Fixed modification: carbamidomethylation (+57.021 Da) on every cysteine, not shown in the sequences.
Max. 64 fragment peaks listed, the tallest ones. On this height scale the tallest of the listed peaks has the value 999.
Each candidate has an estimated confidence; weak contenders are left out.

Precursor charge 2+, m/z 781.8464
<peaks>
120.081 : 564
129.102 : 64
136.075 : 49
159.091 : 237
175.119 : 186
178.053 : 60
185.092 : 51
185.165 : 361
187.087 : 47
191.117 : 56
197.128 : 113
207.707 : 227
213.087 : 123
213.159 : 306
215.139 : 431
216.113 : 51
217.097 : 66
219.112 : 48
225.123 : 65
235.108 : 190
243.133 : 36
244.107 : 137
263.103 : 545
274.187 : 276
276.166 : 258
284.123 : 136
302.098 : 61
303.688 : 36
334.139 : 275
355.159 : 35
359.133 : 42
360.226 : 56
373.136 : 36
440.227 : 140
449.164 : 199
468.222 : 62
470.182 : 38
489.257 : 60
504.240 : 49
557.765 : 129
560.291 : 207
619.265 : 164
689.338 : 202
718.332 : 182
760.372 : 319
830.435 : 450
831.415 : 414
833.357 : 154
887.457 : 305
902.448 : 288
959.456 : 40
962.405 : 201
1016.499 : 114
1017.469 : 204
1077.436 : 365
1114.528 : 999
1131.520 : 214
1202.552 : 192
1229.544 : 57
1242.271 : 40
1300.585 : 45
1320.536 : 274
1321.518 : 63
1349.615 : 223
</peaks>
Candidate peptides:
1. FDADPDAAAEAWQR (99%)
Mods: none; Elemental formula: C68H95N19O24; Monoisotopic mass: 1561.6797 Da; Neutral mass: 1561.678 Da; Order taken from the database: F1-D2, W12-Q13
Fragment assignments:
* 120.08 = Imm-F
* 159.09 = Imm-W
* 175.12 = y1
* 185.09 = int. DP-CO
* 213.09 = int. DP
* 235.11 = a2
* 263.10 = b2
* 284.12 = int. ADP
* 302.10 = int. DAD
* 334.14 = b3
* 355.16 = int. PDAA
* 449.16 = b4
* 489.26 = y3
* 557.77 = y10^2
* 560.29 = y4
* 689.34 = y5
* 760.37 = y6
* 831.42 = y7
* 902.45 = y8
* 1017.47 = y9
* 1114.53 = y10
* 1229.54 = y11
* 1300.59 = y12

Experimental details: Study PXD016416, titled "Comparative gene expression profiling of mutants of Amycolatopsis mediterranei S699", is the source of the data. Species sampled: Amycolatopsis mediterranei S699. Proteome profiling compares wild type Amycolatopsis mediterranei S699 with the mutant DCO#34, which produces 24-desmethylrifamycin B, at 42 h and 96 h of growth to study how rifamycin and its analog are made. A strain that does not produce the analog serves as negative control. Conditions of this sample: material: cells. Peptides were produced with trypsin as the protease. The measurements were made on Q Exactive.